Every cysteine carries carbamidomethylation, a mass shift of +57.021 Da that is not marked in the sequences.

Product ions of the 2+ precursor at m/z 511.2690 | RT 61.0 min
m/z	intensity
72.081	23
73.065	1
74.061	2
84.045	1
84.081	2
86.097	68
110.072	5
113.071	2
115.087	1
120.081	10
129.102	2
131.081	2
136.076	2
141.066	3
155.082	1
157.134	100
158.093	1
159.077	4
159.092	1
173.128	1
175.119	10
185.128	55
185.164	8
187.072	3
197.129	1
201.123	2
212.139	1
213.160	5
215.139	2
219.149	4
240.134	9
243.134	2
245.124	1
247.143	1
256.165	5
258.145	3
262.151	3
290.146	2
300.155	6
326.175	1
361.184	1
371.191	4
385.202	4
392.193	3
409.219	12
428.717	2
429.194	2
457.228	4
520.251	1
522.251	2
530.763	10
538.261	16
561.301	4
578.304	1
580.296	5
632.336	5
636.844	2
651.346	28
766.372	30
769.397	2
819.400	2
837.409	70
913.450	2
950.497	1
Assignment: ALADLEFSR
How sure: 99%
Modifications: none
Chemical formula: C45H72N12O15
Theoretical neutral mass: 1020.5240 Da
Precursor mass error: -0.6 ppm
Intensity explained: 77%
Cleavages seen: 8 of 8
Precursor neutral mass: 1020.523 Da
Stretches of unproven order: none
Interpreted peaks: 84.045 [immonium E-H2O] | 86.097 [immonium L/I] | 120.081 [immonium F] | 157.134 [a2] | 158.093 [y1-NH3] | 159.077 [internal AD-CO] | 175.119 [y1] | 185.128 [b2] | 187.072 [internal AD] | 215.139 [internal LE-CO] | 243.134 [internal LE] | 245.124 [y2-NH3] | 256.165 [b3] | 262.151 [y2] | 300.155 [internal LAD] | 326.175 [y5²⁺] | 371.191 [b4] | 392.193 [y3-NH3] | 409.219 [y3] | 429.194 [internal ADLE] | 520.251 [y4-H2O] | 538.261 [y4] | 651.346 [y5] | 766.372 [y6] | 819.400 [y7-H2O] | 837.409 [y7] | 950.497 [y8]

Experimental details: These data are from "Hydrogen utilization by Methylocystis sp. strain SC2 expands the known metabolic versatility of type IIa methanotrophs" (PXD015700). The sample originates from Methylocystis hydrogenophila. The protease used was trypsin. Instrument = Q Exactive.